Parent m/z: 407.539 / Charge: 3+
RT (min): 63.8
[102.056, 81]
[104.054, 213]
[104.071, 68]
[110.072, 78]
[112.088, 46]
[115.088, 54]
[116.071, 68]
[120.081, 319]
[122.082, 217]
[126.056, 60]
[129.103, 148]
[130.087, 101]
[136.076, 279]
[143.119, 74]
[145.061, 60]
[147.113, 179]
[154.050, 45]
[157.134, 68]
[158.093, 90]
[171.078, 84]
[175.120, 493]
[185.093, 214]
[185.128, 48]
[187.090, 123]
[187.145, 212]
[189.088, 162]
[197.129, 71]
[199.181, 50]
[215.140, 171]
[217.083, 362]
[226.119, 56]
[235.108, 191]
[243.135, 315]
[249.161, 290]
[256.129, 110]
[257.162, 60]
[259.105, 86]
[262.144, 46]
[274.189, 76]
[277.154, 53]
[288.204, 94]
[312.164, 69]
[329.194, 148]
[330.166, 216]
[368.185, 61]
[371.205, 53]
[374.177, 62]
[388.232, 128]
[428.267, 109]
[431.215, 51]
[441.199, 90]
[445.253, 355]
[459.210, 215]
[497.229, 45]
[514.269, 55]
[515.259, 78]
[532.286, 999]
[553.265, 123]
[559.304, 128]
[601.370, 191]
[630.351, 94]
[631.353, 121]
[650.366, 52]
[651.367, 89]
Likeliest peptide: SELEMVSGNVR
Conf.: high, 99%
Mods: none
Formula: C49H85N15O19S
Calculated mass: 1219.5867 Da
Share of listed intensity explained: 50%
Protein: Target of Myb1 membrane trafficking protein (TOM1, O60784)
Position in protein: 222-232
Species: Homo sapiens
Stretches of unproven order: S1-E2
Peak assignments:
[102.056, 81] Imm-E
[104.054, 213] Imm-M
[104.071, 68] ?
[110.072, 78] ?
[112.088, 46] Imm-R-NH3
[115.088, 54] ?
[116.071, 68] ?
[120.081, 319] ?
[122.082, 217] ?
[126.056, 60] ?
[129.103, 148] ?
[130.087, 101] ?
[136.076, 279] ?
[143.119, 74] ?
[145.061, 60] SG internal
[147.113, 179] ?
[154.050, 45] ?
[157.134, 68] ?
[158.093, 90] y1-NH3
[171.078, 84] ?
[175.120, 493] y1
[185.093, 214] ?
[185.128, 48] ?
[187.090, 123] ?
[187.145, 212] ?
[189.088, 162] a2
[197.129, 71] ?
[199.181, 50] ?
[215.140, 171] EL-CO internal
[217.083, 362] b2
[226.119, 56] ?
[235.108, 191] ?
[243.135, 315] EL internal
[249.161, 290] ?
[256.129, 110] ?
[257.162, 60] y2-NH3
[259.105, 86] SGN internal
[262.144, 46] ?
[274.189, 76] y2
[277.154, 53] ?
[288.204, 94] ?
[312.164, 69] ?
[329.194, 148] ?
[330.166, 216] b3
[368.185, 61] ?
[371.205, 53] y3-NH3
[374.177, 62] LEM internal
[388.232, 128] y3
[428.267, 109] ?
[431.215, 51] a4
[441.199, 90] b4-H2O
[445.253, 355] y4
[459.210, 215] b4
[497.229, 45] ?
[514.269, 55] ?
[515.259, 78] y5-NH3
[532.286, 999] y5
[553.265, 123] ?
[559.304, 128] ?
[601.370, 191] ?
[630.351, 94] ?
[631.353, 121] y6
[650.366, 52] ?
[651.367, 89] ?

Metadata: The sample analysed here came from Homo sapiens. Recorded for this sample: method: Q Exactive, LC-MS/MS. Peptides were generated by digestion with trypsin. Peptides were fragmented with HCD.